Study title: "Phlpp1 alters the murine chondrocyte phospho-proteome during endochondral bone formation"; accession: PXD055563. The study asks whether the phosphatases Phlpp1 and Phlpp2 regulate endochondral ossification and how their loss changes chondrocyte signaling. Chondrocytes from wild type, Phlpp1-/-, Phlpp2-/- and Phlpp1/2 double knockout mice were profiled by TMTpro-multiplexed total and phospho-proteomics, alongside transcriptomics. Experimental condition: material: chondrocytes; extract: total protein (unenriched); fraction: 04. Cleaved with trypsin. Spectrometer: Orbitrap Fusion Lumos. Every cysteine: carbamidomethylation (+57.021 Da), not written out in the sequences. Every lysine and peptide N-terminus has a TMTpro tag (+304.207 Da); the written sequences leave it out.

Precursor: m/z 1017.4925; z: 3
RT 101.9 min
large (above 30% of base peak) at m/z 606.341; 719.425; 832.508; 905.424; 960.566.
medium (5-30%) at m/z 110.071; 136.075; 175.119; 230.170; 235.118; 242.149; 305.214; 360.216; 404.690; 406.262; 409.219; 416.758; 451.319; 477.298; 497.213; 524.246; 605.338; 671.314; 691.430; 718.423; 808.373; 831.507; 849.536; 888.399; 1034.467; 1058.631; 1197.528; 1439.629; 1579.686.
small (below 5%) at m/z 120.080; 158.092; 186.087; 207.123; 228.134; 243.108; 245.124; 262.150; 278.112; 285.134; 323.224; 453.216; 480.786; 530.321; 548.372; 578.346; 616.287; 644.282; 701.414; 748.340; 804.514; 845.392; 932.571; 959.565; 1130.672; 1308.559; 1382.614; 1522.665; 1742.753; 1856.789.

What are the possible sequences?
TAELLQVANYGM[Oxidation]GGQYEPHFDFSR [99%]

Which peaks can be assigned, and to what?
175.12 = y1 +R | 262.15 = y2 +S | 409.22 = y3 +F | 524.25 = y4 +D | 671.31 = y5 +F | 808.37 = y6 +H | 404.69 = y6(2+) | 905.42 = y7 +P | 453.22 = y7(2+) | 1034.47 = y8 +E | 1197.53 = y9 +Y | 1382.61 = y11 +GQ | 1439.63 = y12 +G | 406.26 = b1 +T | 477.30 = b2 +A | 606.34 = b3 +E | 719.43 = b4 +L | 832.51 = b5 +L | 960.57 = b6 +Q | 1130.67 = b8 +VA | 158.09 = y1-NH3 | 245.12 = y2-NH3 | 888.40 = y7-NH3 | 1308.56 = y10-NH3 | 1522.67 = y13-CH4SO | 1579.69 = y14-CH4SO | 1742.75 = y15-CH4SO | 1856.79 = y16-CH4SO | 701.41 = b4-H2O | 578.35 = a3 | 691.43 = a4 | 804.51 = a5 | 932.57 = a6 | 186.09 = AN internal | 207.12 = PH-CO internal | 228.13 = QV internal | 235.12 = PH internal | 242.15 = LQ internal | 243.11 = GGQ internal | 278.11 = NY internal | 285.13 = HF internal | 497.21 = PHFD internal | 644.28 = PHFDF internal | 110.07 = Imm-H | 120.08 = Imm-F | 136.08 = Imm-Y | 305.21 = cleaved tag

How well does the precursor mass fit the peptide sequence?
With a calculated m/z of 1017.4928, the error comes to -0.3 ppm.

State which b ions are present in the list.
b1, b2, b3, b4, b5, b6 and b8.